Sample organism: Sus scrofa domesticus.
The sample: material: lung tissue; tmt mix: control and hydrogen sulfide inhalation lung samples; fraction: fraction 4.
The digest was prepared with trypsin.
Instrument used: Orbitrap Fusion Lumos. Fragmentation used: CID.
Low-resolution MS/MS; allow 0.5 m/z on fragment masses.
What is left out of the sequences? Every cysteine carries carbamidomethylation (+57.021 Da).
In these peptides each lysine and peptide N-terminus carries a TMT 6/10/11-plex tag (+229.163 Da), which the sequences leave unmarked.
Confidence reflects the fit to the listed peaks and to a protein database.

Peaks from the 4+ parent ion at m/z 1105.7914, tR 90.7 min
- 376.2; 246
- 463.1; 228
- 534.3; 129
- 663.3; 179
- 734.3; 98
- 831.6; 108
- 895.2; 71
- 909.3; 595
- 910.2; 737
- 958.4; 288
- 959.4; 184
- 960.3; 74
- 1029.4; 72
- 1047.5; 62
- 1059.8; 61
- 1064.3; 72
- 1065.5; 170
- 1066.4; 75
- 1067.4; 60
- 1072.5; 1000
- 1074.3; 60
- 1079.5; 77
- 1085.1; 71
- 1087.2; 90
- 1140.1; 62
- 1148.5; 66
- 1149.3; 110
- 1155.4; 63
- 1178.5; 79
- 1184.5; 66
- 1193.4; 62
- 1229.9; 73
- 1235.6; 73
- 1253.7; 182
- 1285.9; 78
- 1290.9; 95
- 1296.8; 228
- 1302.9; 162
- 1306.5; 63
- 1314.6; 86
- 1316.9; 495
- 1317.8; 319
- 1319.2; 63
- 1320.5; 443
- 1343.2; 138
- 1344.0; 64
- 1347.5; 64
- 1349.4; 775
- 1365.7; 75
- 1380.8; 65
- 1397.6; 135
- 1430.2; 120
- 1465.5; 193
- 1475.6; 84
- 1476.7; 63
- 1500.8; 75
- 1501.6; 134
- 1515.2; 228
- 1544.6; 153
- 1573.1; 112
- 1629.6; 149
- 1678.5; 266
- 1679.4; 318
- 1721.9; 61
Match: SGDILGWPEYQWRPPMPDNYPEGIDLVSDEAEASK
Conf.: 99%
Molecular formula: C193[13C]8H297N45[15N]2O63S
Mass error: -1.0 ppm
Matched intensity: 47%
Bonds covered: 19 of 34
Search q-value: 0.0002
Neutral mass: 4419.136 Da
Labelled peaks:
* 376.2 = y1
* 463.1 = y2
* 534.3 = y3
* 663.3 = y4
* 734.3 = y5
* 831.6 = b12 2+
* 909.3 = b13 2+
* 958.4 = b7
* 959.4 = b7 iso1
* 1047.5 = y8-H2O
* 1065.5 = y8
* 1066.4 = y8 iso1
* 1072.5 = b16 2+
* 1079.5 = y26 3+
* 1178.5 = b18 2+
* 1184.5 = b9
* 1253.7 = y21 2+
* 1316.9 = b20 2+
* 1347.5 = b10
* 1430.2 = b22 2+
* 1475.6 = b11
* 1476.7 = b11 iso1
* 1515.2 = b24 2+
* 1678.5 = b27 2+
* 1721.9 = b28 2+